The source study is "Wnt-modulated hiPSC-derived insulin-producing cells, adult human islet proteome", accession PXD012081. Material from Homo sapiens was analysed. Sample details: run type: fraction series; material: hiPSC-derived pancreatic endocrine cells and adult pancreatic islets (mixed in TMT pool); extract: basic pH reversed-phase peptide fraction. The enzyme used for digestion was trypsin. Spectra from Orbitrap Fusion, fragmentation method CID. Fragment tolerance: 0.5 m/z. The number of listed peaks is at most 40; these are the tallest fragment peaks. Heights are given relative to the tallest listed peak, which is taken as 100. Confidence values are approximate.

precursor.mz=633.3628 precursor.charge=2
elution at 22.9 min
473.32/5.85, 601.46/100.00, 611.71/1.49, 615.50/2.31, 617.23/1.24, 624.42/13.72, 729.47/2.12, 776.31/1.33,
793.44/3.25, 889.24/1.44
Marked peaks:
* 473.32 = y2 +PK(+229.16)
* 793.44 = b5
* 624.42 = prec-H2O 2+
Best candidate: (+229.16)-M(+15.99)LSSEPK(+229.16)
Match probability: 90%
PTMs: a TMT 6/10/11-plex tag on the N-terminus, oxidation on M1 and a TMT 6/10/11-plex tag on K7; Formula: C49[13C]8H98N10[15N]2O17S; Mass error: +0.6 ppm; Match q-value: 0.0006; Organism: Homo sapiens; Neutral mass: 1264.711 Da